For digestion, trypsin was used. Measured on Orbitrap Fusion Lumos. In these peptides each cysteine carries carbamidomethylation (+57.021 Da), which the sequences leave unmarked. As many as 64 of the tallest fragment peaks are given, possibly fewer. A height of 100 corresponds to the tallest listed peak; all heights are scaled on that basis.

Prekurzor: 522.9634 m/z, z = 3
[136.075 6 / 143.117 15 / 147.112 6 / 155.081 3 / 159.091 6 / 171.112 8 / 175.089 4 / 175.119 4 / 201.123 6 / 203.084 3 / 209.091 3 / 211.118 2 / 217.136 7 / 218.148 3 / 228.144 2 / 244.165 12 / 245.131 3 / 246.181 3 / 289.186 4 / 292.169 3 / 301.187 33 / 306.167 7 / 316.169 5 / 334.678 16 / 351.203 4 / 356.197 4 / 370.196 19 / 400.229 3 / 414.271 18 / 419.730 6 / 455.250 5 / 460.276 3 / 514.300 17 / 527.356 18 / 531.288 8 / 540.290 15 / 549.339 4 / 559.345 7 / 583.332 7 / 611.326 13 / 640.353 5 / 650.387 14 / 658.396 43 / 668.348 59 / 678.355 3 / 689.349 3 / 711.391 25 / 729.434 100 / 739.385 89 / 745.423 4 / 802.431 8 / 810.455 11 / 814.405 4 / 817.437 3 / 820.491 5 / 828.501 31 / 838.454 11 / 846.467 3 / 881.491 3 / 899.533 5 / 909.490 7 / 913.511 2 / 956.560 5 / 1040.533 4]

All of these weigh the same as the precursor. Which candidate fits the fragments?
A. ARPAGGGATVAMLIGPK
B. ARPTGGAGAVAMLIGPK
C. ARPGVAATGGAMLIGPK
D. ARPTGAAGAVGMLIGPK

B; ARPTGGAGAVAMLIGPK. b and y ions matched to peaks: 16 for A, 24 for B, 13 for C and 10 for D.

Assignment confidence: almost certain, 99%
Marked peaks:
  143.117 internal-AV-CO
  147.112 y1
  155.081 internal-GP
  171.112 internal-AV
  175.089 internal-AM-CO
  203.084 internal-AM
  211.118 b2-NH3
  217.136 internal-ML-CO
  228.144 b2
  244.165 y2
  245.131 internal-ML
  301.187 y3
  306.167 b7(2+)
  316.169 internal-AML
  334.678 b8(2+)
  370.196 b9(2+)
  414.271 y4
  419.730 b10(2+)
  455.250 b11(2+)
  514.300 y11(2+)
  527.356 y5
  540.290 b6
  583.332 a7
  611.326 b7
  640.353 a8
  658.396 y6
  668.348 b8
  711.391 a9
  729.434 y7
  739.385 b9
  810.455 a10
  828.501 y8
  838.454 b10
  881.491 a11
  899.533 y9
  909.490 b11
  956.560 y10
  1040.533 b12